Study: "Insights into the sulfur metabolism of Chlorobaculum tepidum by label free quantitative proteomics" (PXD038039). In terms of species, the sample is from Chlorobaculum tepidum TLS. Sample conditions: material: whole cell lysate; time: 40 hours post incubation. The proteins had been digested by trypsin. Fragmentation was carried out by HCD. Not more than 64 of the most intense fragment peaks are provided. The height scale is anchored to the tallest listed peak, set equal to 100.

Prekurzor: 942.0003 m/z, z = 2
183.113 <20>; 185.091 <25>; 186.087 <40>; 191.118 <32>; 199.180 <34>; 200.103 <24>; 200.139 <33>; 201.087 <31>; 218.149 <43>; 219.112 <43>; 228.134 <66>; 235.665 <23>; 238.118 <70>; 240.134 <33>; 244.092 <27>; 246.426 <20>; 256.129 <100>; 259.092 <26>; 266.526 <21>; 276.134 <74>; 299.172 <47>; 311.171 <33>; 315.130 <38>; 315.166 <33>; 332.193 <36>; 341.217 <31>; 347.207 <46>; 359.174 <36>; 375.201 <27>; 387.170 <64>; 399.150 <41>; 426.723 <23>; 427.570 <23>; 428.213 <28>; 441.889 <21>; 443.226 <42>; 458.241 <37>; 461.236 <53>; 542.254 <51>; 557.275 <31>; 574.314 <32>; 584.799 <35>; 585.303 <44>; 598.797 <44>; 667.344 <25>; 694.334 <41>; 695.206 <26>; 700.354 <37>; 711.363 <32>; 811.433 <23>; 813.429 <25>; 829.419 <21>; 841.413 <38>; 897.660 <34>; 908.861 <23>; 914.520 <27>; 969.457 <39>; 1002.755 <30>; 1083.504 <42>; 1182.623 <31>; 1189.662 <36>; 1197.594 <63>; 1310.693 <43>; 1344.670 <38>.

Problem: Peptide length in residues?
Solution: Length: 17 residues.

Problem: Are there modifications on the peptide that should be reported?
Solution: No, none to report.

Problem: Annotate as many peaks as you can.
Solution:
218.149  y2
332.193  y3
461.236  y4
574.314  y5
1189.662  y10
185.091  b2
256.129  b3
387.170  b4
557.275  b6
694.334  b7
969.457  b9
1083.504  b10
542.254  b10(2+)
598.797  b11(2+)
200.139  y2-H2O
315.166  y3-NH3
443.226  y4-H2O
238.118  b3-H2O
228.134  a3
359.174  a4
315.130  internal-ENA
341.217  internal-NIL
428.213  internal-LENA

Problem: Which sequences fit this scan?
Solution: PSAMVAHFQNILLENAK, firm